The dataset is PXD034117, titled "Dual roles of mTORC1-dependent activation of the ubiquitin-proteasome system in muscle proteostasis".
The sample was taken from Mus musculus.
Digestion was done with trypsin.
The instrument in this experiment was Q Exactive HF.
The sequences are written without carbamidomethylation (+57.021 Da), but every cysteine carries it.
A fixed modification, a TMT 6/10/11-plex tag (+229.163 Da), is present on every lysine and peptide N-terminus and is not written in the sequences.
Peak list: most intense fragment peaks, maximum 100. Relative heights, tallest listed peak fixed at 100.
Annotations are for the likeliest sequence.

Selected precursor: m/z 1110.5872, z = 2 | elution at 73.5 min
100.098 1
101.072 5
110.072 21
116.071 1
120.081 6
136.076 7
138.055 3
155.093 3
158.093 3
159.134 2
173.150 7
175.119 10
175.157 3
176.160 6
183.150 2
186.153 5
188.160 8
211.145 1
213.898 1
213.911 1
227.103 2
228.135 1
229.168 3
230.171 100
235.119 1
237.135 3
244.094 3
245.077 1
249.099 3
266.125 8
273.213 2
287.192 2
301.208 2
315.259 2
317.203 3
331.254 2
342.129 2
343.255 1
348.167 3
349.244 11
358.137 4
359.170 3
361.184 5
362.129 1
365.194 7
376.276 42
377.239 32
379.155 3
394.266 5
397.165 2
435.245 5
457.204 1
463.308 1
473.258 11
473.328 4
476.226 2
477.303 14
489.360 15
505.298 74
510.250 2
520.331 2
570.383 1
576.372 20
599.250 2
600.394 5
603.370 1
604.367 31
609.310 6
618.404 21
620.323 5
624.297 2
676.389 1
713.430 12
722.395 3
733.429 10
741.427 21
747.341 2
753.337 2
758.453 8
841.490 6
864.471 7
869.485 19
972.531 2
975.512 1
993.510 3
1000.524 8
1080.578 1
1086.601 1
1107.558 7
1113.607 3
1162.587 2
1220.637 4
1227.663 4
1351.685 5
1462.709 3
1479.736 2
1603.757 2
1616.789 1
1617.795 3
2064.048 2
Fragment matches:
- 376.28: y1 +K
- 489.36: y2 +L
- 618.40: y3 +E
- 733.43: y4 +D
- 864.47: y5 +M
- 993.51: y6 +E
- 1107.56: y7 +N
- 1220.64: y8 +L
- 1351.69: y9 +M
- 1479.74: y10 +Q
- 1616.79: y11 +H
- 377.24: b1 +F
- 505.30: b2 +Q
- 604.37: b3 +V
- 741.43: b4 +H
- 869.49: b5 +Q
- 1000.52: b6 +M
- 1113.61: b7 +L
- 1227.66: b8 +N
- 600.39: y3-H2O
- 975.51: y6-H2O
- 1462.71: y10-NH3
- 349.24: a1
- 477.30: a2
- 576.37: a3
- 713.43: a4
- 841.49: a5
- 972.53: a6
- 228.14: int QV
- 237.14: int VH
- 244.09: int NE
- 245.08: int DE
- 266.13: int HQ
- 365.19: int QVH
- 397.17: int HQM
- 510.25: int HQML
- 101.07: imm. Q
- 110.07: imm. H
- 120.08: imm. F
- 230.17: intact tag
Candidate peptides:
- FQVHQMLNEMDELK, 0.99
Modifications: only the fixed ones | Molecular formula: C92[13C]8H160N22[15N]2O28S2 | Precursor mass error: +5.1 ppm | Backbone bonds with an ion: 13 of 13 | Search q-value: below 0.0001 | Protein: AMP deaminase 1 (Ampd1, Q3V1D3) | Protein's organism: Mus musculus | Order taken from the database: none